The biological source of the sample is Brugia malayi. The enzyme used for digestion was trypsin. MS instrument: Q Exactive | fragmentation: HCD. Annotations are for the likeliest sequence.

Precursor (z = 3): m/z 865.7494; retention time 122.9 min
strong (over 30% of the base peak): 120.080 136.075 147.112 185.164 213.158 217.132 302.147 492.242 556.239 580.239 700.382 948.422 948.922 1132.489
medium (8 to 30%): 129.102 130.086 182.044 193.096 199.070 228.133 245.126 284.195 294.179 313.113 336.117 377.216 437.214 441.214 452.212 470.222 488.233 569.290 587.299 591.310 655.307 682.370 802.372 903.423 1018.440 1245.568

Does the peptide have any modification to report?
Yes - oxidation on M21.

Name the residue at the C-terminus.
The residue is lysine (K).

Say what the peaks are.
- imm(F), 120.080
- y1-H2O, 129.102
- y1-NH3, 130.086
- imm(Y), 136.075
- y1, 147.112
- a2, 185.164
- b2, 213.158
- internal PF-CO, 217.132
- internal LN, 228.133
- internal PF, 245.126
- b3, 284.195
- y2, 294.179
- internal PFG, 302.147
- internal GYD, 336.117
- y3-CH4SO, 377.216
- y3, 441.214
- y7^2+, 452.212
- y4-CH4SO, 492.242
- y4, 556.239
- b6-H2O, 569.290
- internal PFGYD, 580.239
- b6, 587.299
- y5-CH4SO, 591.310
- y5, 655.307
- b7-H2O, 682.370
- b7, 700.382
- y6, 802.372
- y7, 903.423
- y16^2+, 948.422
- y16^2+ isotope, 948.922
- y8, 1018.440
- y9, 1132.489
- y10, 1245.568

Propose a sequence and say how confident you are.
VLASSELPFGYDALNDTFVDM(+15.99)FK
Estimated probability: 0.99
Competing matches: nothing close

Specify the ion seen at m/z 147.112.
That peak, m/z 147.112, is y1: the last residue (K), charge 1+.

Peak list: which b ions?
b2, b3, b6 and b7.

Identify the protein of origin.
Heat shock protein 60 (D0VBH6), residues 492 to 514 (not unique: other genes encoding it, 2).

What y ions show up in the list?
y1, y2, y3, y4, y5, y6, y7, y8, y9, y10 and y16.